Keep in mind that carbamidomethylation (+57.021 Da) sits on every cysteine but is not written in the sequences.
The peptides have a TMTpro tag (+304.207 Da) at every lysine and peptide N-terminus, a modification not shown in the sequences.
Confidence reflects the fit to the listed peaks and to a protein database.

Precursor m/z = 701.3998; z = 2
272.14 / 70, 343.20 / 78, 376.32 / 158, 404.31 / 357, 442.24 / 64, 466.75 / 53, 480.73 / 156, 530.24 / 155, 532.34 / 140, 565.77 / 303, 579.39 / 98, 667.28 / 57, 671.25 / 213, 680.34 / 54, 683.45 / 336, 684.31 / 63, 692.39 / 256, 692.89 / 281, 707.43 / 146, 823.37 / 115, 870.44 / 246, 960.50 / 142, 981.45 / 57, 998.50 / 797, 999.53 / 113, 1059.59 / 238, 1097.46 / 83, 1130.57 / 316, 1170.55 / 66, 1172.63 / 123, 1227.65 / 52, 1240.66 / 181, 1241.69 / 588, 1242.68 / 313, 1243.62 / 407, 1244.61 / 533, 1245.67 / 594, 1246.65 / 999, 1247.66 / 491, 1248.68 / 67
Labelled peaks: 272.14 -> y(2), 343.20 -> y(3), 376.32 -> a(1), 404.31 -> b(1), 442.24 -> y(4), 480.73 -> b(6) 2+, 530.24 -> b(7) 2+, 532.34 -> b(2), 565.77 -> b(8) 2+, 579.39 -> y(5), 667.28 -> a(3), 692.39 -> parent-H2O 2+, 707.43 -> y(7), 823.37 -> b(5), 870.44 -> y(8), 960.50 -> b(6), 981.45 -> y(9)-NH3, 998.50 -> y(9), 999.53 -> y(9) iso1, 1059.59 -> b(7), 1130.57 -> b(8), 1227.65 -> b(9)
Top hit: VQYGAHVAPR
Est. probability: 99%
Modifications: only the fixed ones; Calculated mass: 1400.7849 Da; Bond coverage: 8 of 9; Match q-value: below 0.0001; Source protein: Cys-tRNA(Pro) deacylase YbaK (KY5_4088c, A0A291QC71)

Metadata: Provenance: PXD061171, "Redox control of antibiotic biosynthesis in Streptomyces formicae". The material is from Streptomyces formicae. Sample details: material: whole-cell biomass; medium: SFM agar; time: 5 days growth. Enzymatic digestion was performed using trypsin. Instrument: Orbitrap Eclipse; fragmentation: CID. Fragment tolerance: 0.5 m/z.